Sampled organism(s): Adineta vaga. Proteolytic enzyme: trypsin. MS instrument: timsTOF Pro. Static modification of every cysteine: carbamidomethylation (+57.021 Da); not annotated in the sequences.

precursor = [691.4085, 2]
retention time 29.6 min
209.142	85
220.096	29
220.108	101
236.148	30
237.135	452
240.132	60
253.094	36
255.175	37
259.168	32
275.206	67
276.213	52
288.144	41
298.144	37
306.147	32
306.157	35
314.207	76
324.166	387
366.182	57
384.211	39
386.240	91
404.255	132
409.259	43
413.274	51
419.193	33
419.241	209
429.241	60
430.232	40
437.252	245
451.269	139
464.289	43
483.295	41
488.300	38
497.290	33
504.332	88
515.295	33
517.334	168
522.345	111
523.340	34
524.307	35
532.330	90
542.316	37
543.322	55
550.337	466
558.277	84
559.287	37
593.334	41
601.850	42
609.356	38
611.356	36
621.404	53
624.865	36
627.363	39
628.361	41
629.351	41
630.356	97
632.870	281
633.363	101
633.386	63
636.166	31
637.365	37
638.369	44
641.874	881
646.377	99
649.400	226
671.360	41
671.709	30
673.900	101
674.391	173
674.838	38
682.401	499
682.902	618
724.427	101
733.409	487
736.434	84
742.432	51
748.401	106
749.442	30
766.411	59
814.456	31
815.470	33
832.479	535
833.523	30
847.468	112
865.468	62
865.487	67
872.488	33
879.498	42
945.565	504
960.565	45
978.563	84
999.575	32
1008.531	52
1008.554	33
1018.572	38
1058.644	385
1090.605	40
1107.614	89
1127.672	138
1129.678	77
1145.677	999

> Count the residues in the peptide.
Number of residues: 12.

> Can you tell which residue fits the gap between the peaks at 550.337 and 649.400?
Observed 99.063, residue mass 99.068, matched to valine (V).

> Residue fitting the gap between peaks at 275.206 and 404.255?
The residue mass of glutamate (E) is 129.043, which matches the gap of 129.049.

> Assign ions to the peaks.
275.206 [y2]; 404.255 [y3]; 517.334 [y4]; 646.377 [y5]; 733.409 [y6]; 832.479 [y7]; 945.565 [y8]; 1058.644 [y9]; 1145.677 [y10]; 641.874 [y11^2]; 237.135 [b2]; 324.166 [b3]; 437.252 [b4]; 550.337 [b5]; 649.400 [b6]; 736.434 [b7]; 865.487 [b8]; 978.563 [b9]; 1107.614 [b10]; 386.240 [y3-18]; 628.361 [y5-18]; 629.351 [y5-17]; 814.456 [y7-18]; 1127.672 [y10-18]; 632.870 [y11-18^2]; 633.363 [y11-17^2]; 306.157 [b3-18]; 419.241 [b4-18]; 532.330 [b5-18]; 847.468 [b8-18]; 960.565 [b9-18]; 609.356 [b11-18^2]; 209.142 [a2]; 409.259 [a4]; 682.401 [precursor-18^2]; 682.902 [precursor-17^2]; 314.207 [int(SLL)]; 413.274 [int(SLLV)]; 451.269 [int(HSLL)]

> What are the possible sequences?
VHSLLVSELEKK 99%

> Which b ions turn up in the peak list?
b2, b3, b4, b5, b6, b7, b8, b9 and b10.

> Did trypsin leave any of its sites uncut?
Missed cleavages: 1; C-terminal to K11.